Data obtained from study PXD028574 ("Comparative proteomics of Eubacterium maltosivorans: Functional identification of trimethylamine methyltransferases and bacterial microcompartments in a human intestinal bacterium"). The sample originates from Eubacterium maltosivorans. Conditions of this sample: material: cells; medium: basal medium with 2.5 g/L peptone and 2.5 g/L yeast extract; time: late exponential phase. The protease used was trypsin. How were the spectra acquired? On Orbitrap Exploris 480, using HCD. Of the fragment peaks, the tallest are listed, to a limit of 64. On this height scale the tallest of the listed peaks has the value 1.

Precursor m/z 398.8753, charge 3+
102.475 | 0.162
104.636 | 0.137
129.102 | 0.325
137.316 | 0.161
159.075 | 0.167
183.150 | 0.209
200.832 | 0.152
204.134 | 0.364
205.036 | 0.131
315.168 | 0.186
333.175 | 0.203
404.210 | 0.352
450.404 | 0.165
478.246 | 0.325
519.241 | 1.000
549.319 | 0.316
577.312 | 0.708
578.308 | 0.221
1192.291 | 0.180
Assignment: KWYVVDAEGK (0.99)
Modified residues: none; Error: -3.3 ppm; Explained intensity: 69%; Bond coverage: 6 of 9; Observed mass: 1193.604 Da; Residues whose order the peaks leave open: K1-Y3, G9-K10
Fragment matches:
ion	m/z
y5	519.241
b4	577.312
y2	204.134
y4	404.210
b3	478.246
y1-H2O	129.102
a4	549.319
y3	333.175
y3-H2O	315.168